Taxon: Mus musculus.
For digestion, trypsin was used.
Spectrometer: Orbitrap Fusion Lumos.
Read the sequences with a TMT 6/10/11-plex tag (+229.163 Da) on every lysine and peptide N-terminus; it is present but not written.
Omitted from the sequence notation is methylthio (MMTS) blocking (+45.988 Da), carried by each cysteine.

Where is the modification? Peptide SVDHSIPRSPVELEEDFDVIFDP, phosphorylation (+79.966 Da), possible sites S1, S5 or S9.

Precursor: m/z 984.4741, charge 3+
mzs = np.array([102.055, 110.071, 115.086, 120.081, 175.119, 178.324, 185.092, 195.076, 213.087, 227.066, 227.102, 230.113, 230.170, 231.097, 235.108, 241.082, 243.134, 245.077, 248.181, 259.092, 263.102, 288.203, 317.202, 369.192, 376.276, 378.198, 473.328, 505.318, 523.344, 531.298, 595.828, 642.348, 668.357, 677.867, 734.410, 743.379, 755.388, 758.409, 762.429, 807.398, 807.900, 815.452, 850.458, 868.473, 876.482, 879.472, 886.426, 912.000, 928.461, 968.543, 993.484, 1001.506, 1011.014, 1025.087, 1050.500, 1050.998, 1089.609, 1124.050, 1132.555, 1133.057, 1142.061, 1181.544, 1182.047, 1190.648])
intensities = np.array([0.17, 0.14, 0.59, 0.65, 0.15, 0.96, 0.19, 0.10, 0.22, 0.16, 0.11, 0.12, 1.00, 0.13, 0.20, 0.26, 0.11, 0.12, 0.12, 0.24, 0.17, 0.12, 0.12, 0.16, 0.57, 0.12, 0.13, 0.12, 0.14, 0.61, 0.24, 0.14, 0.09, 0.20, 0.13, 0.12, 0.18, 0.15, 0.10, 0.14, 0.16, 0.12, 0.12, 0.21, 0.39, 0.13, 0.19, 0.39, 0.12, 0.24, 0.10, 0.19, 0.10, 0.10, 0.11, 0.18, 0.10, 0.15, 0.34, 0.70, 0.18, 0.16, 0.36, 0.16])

S9 bears the modification, and the peptide is SVDHSIPRS(ph)PVELEEDFDVIFDP. Checked against b5²⁺ at 378.198, b5 at 755.388 and b6 at 868.473: S9 fits, no fit for S5. Ion evidence (b3 at 531.298, b5 at 755.388 and b6 at 868.473) fits S9, not S1.

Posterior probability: 99%
What each peak is:
230.170	tag ion
1133.057	b18-H3PO4²⁺ M+1
120.081	imm. F
531.298	b3
1182.047	b18²⁺ M+1
1132.555	b18-H3PO4²⁺
595.828	b9-H3PO4²⁺
213.087	y2-H2O
868.473	b6
1001.506	b16-H3PO4²⁺
755.388	b5
1050.998	b16²⁺ M+1
102.055	imm. E
1190.648	b9-H3PO4
807.900	b12²⁺ M+1
1181.544	b18²⁺
369.192	b5-H2O²⁺
758.409	b12-H3PO4²⁺
110.071	imm. H
807.398	b12²⁺
231.097	y2
879.472	b14-H3PO4²⁺
378.198	b5²⁺
850.458	b6-H2O
317.202	b1
928.461	b14²⁺
1050.500	b16²⁺
993.484	y17-H3PO4²⁺
668.357	b4